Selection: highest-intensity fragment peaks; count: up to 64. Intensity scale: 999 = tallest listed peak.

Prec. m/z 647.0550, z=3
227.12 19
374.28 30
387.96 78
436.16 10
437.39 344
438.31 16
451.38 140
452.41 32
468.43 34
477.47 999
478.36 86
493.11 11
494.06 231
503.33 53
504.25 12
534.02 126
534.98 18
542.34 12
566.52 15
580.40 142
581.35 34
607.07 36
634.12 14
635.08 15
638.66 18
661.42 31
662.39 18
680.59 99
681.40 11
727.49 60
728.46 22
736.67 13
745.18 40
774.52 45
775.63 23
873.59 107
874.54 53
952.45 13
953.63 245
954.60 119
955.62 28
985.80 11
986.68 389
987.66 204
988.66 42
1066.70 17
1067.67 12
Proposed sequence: [+304.2071]-ELNIVLPEFEK[+304.2071]
Conf.: near certain, 99%
Runners-up: none
Mods: a TMTpro tag on the N-terminus and a TMTpro tag on K11 | Chemical formula: C78[13C]14H149N15[15N]4O25 | Precursor error: +5.6 ppm | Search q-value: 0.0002 | Species: Homo sapiens | Residues whose order the peaks leave open: E1-N3, P7-E8
Peaks accounted for: 477.47: y5^2+; 986.68: b6; 437.39: b5^2+; 953.63: y5; 494.06: b6^2+; 987.66: b6 M+1; 580.40: y2; 451.38: y1; 534.02: y6^2+; 954.60: y5 M+1; 873.59: b5; 680.59: b9^2+; 727.49: y3; 874.54: b5 M+1; 774.52: b4; 607.07: b8^2+; 581.35: y2 M+1; 468.43: y5-H2O^2+; 452.41: y1 M+1; 661.42: b3; 775.63: b4 M+1; 728.46: y3 M+1

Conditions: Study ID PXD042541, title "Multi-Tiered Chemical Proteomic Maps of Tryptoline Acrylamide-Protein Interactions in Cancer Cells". Material from Homo sapiens was analysed. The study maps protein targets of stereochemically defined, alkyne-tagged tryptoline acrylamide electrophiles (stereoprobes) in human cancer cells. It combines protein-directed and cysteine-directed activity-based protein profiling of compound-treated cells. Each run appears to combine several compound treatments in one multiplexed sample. Human cancer cells treated with alkynylated stereoprobes; labelled proteins enriched and analysed by multiplexed chemoproteomic LC-MS/MS on Orbitrap Fusion/Eclipse. Conditions of this sample: strain: Ramos; material: cells. Protein cleavage by trypsin. Fragmentation was done with CID. Fragments were measured at unit resolution, so match them within 0.5 m/z.